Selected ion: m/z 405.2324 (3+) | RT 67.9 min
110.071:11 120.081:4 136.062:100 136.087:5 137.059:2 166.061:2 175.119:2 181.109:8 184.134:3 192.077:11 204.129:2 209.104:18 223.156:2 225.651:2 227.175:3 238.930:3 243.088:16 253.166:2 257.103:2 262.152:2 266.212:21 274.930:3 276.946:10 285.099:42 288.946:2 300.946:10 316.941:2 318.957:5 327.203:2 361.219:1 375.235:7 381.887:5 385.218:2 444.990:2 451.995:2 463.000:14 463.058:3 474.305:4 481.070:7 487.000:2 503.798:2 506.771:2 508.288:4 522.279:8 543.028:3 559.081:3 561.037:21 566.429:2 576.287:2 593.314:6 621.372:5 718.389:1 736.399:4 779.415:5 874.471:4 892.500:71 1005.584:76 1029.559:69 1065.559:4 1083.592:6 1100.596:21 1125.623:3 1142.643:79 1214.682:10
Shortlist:
- AHIRDFVSRI: 99%
Mods: none; Elemental formula: C54H88N18O14; Calculated monoisotopic mass: 1212.6727 Da; Error: +2.2 ppm; Intensity explained: 41%; Bond coverage: 7 of 9; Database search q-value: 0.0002; Source protein: Collagen alpha-3(VI) chain (COL6A3, P12111); Protein positions: 1453-1462; Protein's organism: Homo sapiens; Order not fixed by the main ion series: S8-I10
Peak assignments: 375.235 -> y3, 474.305 -> y4, 621.372 -> y5, 736.399 -> y6, 892.500 -> y7, 1005.584 -> y8, 1142.643 -> y9, 209.104 -> b2, 593.314 -> b5, 718.389 -> y6-H2O, 1125.623 -> y9-NH3, 576.287 -> b5-NH3, 1065.559 -> b9-NH3, 181.109 -> a2, 385.218 -> internal-IRD, 522.279 -> internal-HIRD, 110.071 -> imm. H, 120.081 -> imm. F

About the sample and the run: The biological source of the sample is Homo sapiens. Sample preparation did not include digestion with a protease. Spectra from Orbitrap Ascend.